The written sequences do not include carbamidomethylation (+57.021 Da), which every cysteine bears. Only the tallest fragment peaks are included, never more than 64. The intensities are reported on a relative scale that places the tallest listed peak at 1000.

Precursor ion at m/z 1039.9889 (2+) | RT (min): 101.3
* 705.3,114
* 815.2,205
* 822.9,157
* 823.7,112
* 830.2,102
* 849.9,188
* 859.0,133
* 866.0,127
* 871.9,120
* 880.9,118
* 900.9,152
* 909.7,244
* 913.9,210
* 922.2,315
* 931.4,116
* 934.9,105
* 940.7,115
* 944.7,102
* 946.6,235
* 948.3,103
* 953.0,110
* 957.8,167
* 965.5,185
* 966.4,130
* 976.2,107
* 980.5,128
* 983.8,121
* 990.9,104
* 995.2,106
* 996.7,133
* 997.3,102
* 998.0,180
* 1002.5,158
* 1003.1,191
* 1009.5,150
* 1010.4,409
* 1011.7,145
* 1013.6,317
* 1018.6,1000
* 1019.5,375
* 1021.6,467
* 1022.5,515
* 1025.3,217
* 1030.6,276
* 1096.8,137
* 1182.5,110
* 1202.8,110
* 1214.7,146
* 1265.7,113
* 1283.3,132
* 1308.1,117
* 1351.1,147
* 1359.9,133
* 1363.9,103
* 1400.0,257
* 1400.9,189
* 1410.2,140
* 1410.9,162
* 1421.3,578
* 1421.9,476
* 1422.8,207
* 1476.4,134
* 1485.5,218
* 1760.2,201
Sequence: none found
Observed mass: 2077.963 Da

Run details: The biological source of the sample is Mus musculus. Sample conditions: strain: C57BL/6J; material: soleus muscle; treatment: hypergravity. The proteins had been digested by trypsin. MS used: LTQ Orbitrap Elite. Expect fragment mass errors of up to 0.5 m/z.